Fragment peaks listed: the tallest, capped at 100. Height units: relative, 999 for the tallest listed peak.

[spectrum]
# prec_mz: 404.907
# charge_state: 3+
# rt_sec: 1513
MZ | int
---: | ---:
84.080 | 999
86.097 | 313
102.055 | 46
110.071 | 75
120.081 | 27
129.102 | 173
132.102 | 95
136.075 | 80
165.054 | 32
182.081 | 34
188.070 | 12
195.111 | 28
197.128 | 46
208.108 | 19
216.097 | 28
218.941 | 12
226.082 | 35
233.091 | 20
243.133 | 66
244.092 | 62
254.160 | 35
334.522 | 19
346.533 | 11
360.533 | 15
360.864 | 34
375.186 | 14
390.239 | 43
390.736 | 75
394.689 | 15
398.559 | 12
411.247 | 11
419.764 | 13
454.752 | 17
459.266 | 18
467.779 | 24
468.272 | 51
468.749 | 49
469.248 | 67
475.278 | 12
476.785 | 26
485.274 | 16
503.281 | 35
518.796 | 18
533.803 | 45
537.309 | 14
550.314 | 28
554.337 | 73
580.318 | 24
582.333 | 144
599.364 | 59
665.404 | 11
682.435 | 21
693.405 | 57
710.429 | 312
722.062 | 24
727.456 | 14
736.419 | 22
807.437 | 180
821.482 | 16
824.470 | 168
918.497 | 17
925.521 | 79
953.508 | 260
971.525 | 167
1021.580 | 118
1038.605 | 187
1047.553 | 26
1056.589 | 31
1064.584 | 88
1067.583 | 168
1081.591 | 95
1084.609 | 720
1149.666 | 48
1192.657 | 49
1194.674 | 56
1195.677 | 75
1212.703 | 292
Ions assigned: 84.080 -> imm(K-NH3); 86.097 -> imm(L/I); 102.055 -> imm(E); 132.102 -> y1; 243.133 -> y2-H2O; 375.186 -> y3; 411.247 -> b7-NH3++; 419.764 -> b7++; 467.779 -> b8-H2O++; 468.272 -> b8-NH3++; 469.248 -> internal PRSQ; 476.785 -> b8++; 485.274 -> y4-H2O; 503.281 -> y4; 533.803 -> y9-H2O++; 580.318 -> b5-NH3; 582.333 -> internal PRSQI; 682.435 -> a6; 693.405 -> b6-NH3; 710.429 -> b6; 1064.584 -> b9-NH3; 1067.583 -> y9-NH3; 1084.609 -> y9; 1212.703 -> precursor
ID: KPRSQIKNEI
Estimated confidence: confident
Competing matches: none found
Formula: C52H93N17O16; Monoisotopic mass: 1211.6986 Da; Share of listed intensity explained: 56%; Protein match: ER membrane protein complex subunit 1 (EMC1, Q8N766); Taxon: Homo sapiens

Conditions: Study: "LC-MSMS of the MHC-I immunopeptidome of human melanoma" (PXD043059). Source organism: Homo sapiens. Experimental condition: extract: MHC class I immunoprecipitated peptides. Protease digestion: not performed. The data come from orbitrap.